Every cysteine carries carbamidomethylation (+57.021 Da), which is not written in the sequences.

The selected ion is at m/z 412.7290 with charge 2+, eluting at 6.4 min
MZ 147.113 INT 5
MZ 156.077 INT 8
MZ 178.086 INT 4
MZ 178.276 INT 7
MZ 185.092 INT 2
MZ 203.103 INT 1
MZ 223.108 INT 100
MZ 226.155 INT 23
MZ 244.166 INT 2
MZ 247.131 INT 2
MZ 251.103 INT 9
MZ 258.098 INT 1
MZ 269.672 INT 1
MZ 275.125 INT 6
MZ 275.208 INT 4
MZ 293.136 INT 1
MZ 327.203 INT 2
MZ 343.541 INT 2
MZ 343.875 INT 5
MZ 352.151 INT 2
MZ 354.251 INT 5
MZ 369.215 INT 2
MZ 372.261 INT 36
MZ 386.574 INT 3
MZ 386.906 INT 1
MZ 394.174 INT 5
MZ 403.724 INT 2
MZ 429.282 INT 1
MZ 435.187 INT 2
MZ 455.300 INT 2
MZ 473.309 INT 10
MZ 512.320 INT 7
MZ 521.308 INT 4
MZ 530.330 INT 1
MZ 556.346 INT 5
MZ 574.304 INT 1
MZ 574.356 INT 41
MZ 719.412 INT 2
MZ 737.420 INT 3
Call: SYTTPKK
Match probability: 99%
Mods: none
Chemical formula: C37H61N9O12
Calculated monoisotopic mass: 823.4440 Da
Mass error: -0.6 ppm
Share of listed intensity explained: 81%
Bonds covered: 6 of 6
Precursor neutral mass: 823.443 Da
Assigned peaks: 147.113: y1, 275.208: y2, 372.261: y3, 473.309: y4, 574.356: y5, 737.420: y6, 369.215: y6++, 251.103: b2, 352.151: b3, 354.251: y3-H2O, 455.300: y4-H2O, 556.346: y5-H2O, 719.412: y6-H2O, 435.187: b4-H2O, 223.108: a2, 403.724: p-H2O++, 185.092: int(TT-H2O), 203.103: int(TT), 226.155: int(PK), 327.203: int(TPK)

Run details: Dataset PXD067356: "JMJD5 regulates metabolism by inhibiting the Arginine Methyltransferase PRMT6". Species in the dataset: Homo sapiens and Mus musculus. Recorded for this sample: genotype: JMJD5 wild type. Digestion enzyme: trypsin. Tandem mass spectra were obtained on Orbitrap Fusion Lumos by means of HCD fragmentation.